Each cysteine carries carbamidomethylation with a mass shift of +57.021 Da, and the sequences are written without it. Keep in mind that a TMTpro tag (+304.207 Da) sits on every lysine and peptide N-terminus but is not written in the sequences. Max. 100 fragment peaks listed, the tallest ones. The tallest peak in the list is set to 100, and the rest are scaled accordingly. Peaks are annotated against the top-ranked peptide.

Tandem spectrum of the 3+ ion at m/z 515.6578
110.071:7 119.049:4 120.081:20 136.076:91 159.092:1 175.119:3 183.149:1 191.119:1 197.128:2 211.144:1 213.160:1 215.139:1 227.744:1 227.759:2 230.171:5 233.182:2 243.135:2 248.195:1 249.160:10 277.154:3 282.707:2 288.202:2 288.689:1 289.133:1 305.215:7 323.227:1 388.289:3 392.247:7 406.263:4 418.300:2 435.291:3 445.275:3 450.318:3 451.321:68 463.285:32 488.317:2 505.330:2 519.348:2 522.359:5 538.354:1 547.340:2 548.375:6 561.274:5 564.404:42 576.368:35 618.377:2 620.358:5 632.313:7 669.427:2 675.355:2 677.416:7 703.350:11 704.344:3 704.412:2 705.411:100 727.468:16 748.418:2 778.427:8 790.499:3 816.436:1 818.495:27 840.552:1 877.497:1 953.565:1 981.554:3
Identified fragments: 705.411 = b4+, 136.076 = Imm-Y, 451.321 = y1+, 564.404 = y2+, 576.368 = b3+, 463.285 = b2+, 818.495 = b5+, 727.468 = y3+, 249.160 = int IY-CO, 677.416 = a4+, 305.215 = intact tag, 392.247 = b1+, 548.375 = a3+, 981.554 = b6+, 435.291 = a2+, 790.499 = a5+, 445.275 = b2-H2O+, 277.154 = int IY, 282.707 = y2++, 243.135 = int IE, 215.139 = int IE-CO, 840.552 = y4+, 953.565 = a6+
Match: SAIEIYLK
Assignment confidence: secure
Other contenders: nothing close
Modified residues: only the fixed ones; Calculated mass: 1543.9471 Da; Matched intensity: 77%; Backbone bonds with an ion: 7 of 7; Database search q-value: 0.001

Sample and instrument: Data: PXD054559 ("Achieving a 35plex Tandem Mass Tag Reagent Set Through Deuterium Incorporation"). The sample under study is from Homo sapiens. Recorded for this sample: material: cells. The sample was digested using trypsin. Fragmented by HCD.